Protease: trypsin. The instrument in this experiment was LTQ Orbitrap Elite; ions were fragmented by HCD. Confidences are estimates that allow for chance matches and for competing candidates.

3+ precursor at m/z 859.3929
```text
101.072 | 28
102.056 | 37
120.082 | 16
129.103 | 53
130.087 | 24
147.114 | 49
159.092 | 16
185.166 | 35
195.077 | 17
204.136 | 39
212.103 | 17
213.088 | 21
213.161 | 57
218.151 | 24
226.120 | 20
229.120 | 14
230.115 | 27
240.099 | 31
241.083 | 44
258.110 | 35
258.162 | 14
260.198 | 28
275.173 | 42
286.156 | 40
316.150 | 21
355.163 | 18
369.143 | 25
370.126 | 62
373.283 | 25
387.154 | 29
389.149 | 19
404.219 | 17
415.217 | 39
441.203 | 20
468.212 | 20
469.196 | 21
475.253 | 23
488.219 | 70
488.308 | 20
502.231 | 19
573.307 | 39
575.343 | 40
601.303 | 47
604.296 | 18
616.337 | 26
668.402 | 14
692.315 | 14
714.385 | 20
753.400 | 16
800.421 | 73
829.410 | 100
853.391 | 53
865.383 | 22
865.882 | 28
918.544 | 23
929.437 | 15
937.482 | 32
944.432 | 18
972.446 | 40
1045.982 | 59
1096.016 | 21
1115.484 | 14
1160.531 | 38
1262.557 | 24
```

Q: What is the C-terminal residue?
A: That is lysine (K).

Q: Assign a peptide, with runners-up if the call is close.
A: QEEVFSWRDPTQEDPQEAEAGK
Match confidence: confident
Not ruled out: none

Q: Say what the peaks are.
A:
mz,ion
147.114,y1
204.136,y2
275.173,y3
404.219,y4
475.253,y5
604.296,y6
829.410,y8
944.432,y9
972.446,y17 2+
1045.982,y18 2+
258.110,b2
387.154,b3
129.103,y1-H2O
130.087,y1-NH3
240.099,b2-H2O
241.083,b2-NH3
369.143,b3-H2O
370.126,b3-NH3
468.212,b4-H2O
469.196,b4-NH3
865.383,b14-H2O 2+
101.072,a1
230.115,a2
853.391,parent-H2O 3+
213.088,internal DP
226.120,internal PQ
229.120,internal EV
355.163,internal PQE
102.056,Imm-E
120.082,Imm-F
159.092,Imm-W
865.882,b14-H2O 2+ M+1